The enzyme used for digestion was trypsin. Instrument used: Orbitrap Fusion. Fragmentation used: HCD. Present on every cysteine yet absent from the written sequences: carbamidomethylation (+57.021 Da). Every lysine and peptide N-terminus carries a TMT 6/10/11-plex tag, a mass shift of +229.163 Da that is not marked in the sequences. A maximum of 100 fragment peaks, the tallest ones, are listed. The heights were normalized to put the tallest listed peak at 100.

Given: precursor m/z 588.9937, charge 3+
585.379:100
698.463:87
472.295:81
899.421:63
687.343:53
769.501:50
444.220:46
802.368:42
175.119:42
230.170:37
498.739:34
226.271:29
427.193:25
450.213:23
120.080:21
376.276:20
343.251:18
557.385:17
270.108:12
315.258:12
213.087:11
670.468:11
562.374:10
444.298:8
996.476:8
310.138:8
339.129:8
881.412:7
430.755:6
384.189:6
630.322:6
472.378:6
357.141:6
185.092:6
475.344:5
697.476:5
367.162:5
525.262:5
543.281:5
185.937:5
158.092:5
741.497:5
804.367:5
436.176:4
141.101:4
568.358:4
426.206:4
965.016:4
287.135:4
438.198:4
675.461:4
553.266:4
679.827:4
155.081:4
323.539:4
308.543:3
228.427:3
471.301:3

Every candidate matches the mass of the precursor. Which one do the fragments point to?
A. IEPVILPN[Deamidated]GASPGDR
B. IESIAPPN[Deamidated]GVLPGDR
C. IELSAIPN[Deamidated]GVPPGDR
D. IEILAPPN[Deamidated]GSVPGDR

D: IEILAPPN[Deamidated]GSVPGDR. b and y ions matched: 4 for A, 4 for B, 5 for C and 15 for D.

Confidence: firm, 99%
Identified fragments:
175.119: y1
444.220: y4
543.281: y5
630.322: y6
687.343: y7
802.368: y8
899.421: y9
450.213: y9²⁺
996.476: y10
498.739: y10²⁺
343.251: b1
472.295: b2
585.379: b3
698.463: b4
769.501: b5
158.092: y1-NH3
426.206: y4-H2O
427.193: y4-NH3
881.412: y9-H2O
315.258: a1
444.298: a2
557.385: a3
670.468: a4
155.081: internal-PG
185.092: internal-PN[Deamidated]-CO
213.087: internal-PN[Deamidated]
270.108: internal-PN[Deamidated]G
310.138: internal-PPN[Deamidated]
357.141: internal-PN[Deamidated]GS
367.162: internal-PPN[Deamidated]G
230.170: intact tag